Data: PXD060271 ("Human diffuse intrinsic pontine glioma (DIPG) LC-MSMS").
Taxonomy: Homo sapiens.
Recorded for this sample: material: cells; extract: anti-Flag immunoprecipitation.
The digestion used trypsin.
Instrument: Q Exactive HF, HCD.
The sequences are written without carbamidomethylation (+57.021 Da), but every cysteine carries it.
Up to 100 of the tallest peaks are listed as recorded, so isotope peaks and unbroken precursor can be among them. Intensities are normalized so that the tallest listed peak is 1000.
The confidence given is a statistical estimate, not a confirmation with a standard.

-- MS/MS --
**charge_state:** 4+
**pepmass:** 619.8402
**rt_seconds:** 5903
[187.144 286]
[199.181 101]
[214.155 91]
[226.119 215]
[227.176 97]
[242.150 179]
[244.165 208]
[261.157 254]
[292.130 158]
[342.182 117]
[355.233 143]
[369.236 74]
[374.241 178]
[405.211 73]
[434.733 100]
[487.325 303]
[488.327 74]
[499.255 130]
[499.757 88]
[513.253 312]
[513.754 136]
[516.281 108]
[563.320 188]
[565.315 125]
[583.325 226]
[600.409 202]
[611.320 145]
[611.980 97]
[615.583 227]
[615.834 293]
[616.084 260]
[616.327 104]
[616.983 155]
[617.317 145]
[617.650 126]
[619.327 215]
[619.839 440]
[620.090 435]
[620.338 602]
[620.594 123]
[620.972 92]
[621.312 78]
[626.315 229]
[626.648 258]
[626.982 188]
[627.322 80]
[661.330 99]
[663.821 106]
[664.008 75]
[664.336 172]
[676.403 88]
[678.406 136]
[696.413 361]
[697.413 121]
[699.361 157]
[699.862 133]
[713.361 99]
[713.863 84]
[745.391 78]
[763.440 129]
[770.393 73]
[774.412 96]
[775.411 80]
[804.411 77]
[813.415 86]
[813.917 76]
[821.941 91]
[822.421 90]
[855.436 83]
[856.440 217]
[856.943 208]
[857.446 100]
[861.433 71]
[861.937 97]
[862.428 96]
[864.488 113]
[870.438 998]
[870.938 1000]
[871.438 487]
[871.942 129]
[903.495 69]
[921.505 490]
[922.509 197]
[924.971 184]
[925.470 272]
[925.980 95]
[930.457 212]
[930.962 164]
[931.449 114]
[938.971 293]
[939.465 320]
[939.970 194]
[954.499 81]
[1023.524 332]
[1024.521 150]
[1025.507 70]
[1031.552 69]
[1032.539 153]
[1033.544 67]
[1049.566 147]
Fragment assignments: 261.157 is y2 +NK, 374.241 is y3 +L, 487.325 is y4 +I, 244.165 is y4++, 600.409 is y5 +L, 369.236 is y6++ +H, 292.130 is b2 +YQ, 405.211 is b3 +L, 1025.507 is b8, 938.971 is b16++, 921.505 is y8-NH3, 930.457 is b16-NH3++, 615.583 is p-NH3++++, 619.839 is p++++, 355.233 is internal-QLL, 488.327 is y4 isotope, 615.834 is p-NH3++++ isotope, 616.084 is p-NH3++++ 2nd isotope, 620.090 is p++++ isotope, 620.338 is p++++ 2nd isotope, 620.594 is p++++ 3rd isotope, 922.509 is y8-NH3 isotope, 930.962 is b16-NH3++ isotope, 939.465 is b16++ isotope, 939.970 is b16++ 2nd isotope
Best candidate: YQLLQLVEPFGVISNHLILNK, carrying a potassium ion in place of a proton (+37.956 Da) at an undetermined site (40%) or anything else (60%)
Precursor neutral mass: 2475.332 Da